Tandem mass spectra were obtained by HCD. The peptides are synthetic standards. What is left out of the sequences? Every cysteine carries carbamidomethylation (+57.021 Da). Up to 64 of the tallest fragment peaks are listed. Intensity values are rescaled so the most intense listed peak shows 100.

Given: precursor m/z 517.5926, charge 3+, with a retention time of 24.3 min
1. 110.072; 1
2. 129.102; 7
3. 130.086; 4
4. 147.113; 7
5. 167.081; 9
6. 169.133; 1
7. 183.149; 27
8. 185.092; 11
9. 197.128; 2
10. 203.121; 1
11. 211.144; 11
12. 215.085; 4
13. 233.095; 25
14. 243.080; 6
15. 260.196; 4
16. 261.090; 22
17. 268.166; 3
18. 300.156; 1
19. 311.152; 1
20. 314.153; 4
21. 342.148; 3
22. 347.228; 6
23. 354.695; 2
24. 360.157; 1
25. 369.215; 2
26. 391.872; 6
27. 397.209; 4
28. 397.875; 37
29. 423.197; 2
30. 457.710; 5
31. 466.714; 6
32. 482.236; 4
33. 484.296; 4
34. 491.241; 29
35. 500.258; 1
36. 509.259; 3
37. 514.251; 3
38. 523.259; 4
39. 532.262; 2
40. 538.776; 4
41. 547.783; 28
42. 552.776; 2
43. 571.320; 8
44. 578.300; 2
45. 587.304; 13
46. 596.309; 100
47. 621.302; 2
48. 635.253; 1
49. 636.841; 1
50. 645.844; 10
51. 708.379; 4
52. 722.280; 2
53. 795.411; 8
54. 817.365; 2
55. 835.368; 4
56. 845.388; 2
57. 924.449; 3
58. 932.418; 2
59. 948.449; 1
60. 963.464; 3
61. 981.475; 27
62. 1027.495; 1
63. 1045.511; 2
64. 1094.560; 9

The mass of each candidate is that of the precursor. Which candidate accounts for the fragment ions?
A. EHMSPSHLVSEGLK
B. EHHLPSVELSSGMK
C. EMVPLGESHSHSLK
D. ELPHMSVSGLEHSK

C.

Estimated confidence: firm
Annotated peaks: 147.113 y1 +K, 260.196 y2 +L, 347.228 y3 +S, 571.320 y5 +SH, 708.379 y6 +H, 354.695 y6++, 795.411 y7 +S, 924.449 y8 +E, 981.475 y9 +G, 491.241 y9++, 1094.560 y10 +L, 547.783 y10++, 596.309 y11++ +P, 397.875 y11+++, 645.844 y12++ +V, 261.090 b2 +EM, 360.157 b3 +V, 129.102 y1-H2O, 130.086 y1-NH3, 963.464 y9-H2O, 482.236 y9-H2O++, 538.776 y10-H2O++, 587.304 y11-H2O++, 636.841 y12-H2O++, 243.080 b2-H2O, 342.148 b3-H2O, 233.095 a2, 169.133 int(VP-CO), 183.149 int(PL-CO), 197.128 int(VP), 211.144 int(PL), 268.166 int(PLG), 300.156 int(LGE), 397.209 int(PLGE), 621.302 int(PLGESH), 110.072 immonium H